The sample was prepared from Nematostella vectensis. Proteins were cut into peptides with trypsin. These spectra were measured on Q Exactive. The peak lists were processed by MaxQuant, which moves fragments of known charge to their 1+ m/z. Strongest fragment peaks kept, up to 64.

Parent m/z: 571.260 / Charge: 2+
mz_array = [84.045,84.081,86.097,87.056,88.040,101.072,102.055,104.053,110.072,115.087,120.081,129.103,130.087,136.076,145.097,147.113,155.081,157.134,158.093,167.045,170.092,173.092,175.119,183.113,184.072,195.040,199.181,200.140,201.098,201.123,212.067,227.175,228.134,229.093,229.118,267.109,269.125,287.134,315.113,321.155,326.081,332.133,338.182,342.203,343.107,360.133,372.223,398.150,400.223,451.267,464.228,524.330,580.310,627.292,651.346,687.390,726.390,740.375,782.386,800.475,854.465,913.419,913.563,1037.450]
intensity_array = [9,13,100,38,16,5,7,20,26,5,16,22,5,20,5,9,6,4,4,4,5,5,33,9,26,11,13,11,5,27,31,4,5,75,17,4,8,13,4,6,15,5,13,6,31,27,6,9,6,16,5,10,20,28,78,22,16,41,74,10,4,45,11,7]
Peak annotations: 175.119 (y(1) +R) | 338.182 (y(2) +Y) | 451.267 (y(3) +I) | 580.310 (y(4) +E) | 651.346 (y(5) +A) | 782.386 (y(6) +M) | 913.419 (y(7) +M) | 229.093 (b(2) +NN) | 360.133 (b(3) +M) | 158.093 (y(1)-NH3) | 321.155 (y(2)-NH3) | 212.067 (b(2)-NH3) | 343.107 (b(3)-NH3) | 87.056 (a(1)) | 201.098 (a(2)) | 84.045 (E-H2O immonium) | 86.097 (L/I immonium) | 102.055 (E immonium) | 104.053 (M immonium) | 136.076 (Y immonium)
Proposed peptide: NNMMAEIYR (99%)
Calculated mass: 1140.5056 Da
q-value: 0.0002
Residues whose order the peaks leave open: none